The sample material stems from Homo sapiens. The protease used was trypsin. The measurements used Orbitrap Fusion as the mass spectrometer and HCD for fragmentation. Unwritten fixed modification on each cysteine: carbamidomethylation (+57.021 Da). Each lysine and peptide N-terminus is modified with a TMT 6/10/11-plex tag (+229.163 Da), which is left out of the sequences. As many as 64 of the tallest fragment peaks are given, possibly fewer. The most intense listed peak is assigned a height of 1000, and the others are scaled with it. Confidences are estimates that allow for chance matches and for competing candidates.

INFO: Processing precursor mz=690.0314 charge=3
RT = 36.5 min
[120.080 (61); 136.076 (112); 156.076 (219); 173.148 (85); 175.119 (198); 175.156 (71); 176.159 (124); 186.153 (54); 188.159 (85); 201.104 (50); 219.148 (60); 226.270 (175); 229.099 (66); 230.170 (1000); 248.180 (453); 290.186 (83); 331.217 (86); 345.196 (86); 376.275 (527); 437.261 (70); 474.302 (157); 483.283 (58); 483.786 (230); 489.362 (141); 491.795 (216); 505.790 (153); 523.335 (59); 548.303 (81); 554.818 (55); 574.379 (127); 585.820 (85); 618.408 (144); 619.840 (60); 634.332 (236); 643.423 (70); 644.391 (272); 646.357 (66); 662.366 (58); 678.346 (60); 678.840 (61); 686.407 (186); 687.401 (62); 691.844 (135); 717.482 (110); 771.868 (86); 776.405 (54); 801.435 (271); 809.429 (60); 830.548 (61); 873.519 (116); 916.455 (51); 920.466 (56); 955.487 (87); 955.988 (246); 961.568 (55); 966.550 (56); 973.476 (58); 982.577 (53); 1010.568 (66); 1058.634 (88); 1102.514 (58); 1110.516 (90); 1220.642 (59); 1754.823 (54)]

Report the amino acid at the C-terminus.
K, that is, lysine.

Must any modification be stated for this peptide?
Yes, it carries deamidation on N7.

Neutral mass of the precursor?
Computed: 2067.072 Da. Method: (m/z − 1.00728) × 3.

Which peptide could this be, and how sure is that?
TYKDEGN(+0.98)DYFK
Assignment confidence: 99%

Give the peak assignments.
376.275 y1; 523.335 y2; 686.407 y3; 801.435 y4; 916.455 y5; 973.476 y6; 1102.514 y7; 331.217 b1; 966.550 b4; 483.786 b4(2+); 548.303 b5(2+); 634.332 b7(2+); 691.844 b8(2+); 955.487 y6-H2O; 120.080 imm(F); 136.076 imm(Y); 230.170 tag ion

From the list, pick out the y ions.
y1, y2, y3, y4, y5, y6 and y7.